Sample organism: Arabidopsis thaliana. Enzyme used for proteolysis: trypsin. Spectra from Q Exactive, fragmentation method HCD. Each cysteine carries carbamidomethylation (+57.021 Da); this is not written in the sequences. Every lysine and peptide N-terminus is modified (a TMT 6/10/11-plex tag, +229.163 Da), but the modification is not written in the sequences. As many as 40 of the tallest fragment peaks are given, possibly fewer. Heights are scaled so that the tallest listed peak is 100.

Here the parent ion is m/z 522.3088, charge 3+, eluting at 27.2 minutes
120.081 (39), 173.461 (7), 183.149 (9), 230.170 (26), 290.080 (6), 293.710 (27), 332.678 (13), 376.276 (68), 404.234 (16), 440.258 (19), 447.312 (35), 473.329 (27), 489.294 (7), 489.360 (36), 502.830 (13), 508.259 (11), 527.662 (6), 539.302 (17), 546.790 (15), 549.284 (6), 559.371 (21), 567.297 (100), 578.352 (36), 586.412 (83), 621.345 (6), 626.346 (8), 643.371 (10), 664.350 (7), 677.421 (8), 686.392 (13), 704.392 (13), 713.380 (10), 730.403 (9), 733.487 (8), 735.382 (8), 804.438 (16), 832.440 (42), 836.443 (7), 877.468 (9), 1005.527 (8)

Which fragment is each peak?
y1 +K (376.276), y2 +L (489.360), y3 +P (586.412), y3^2 (293.710), y4 +F (733.487), b2 +SS (404.234), b3 +Y (567.297), b4 +P (664.350), b6 +PA (832.440), b3-18 (549.284), a3 (539.302), immonium F (120.081), cleaved tag (230.170)

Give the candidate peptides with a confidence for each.
SSYPPAFPLK, near certain

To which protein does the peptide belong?
Glyoxylate/succinic semialdehyde reductase 1 (GLYR1, Q9LSV0), residues 225 to 234 (other genes whose proteins hold it: 2).

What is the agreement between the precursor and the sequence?
The theoretical m/z is 522.3095, which gives an error of -1.3 ppm.

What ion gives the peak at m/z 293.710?
Ion: y3^2. m/z: 293.710. Corresponds to the last 3 residues (PLK), charge 2+.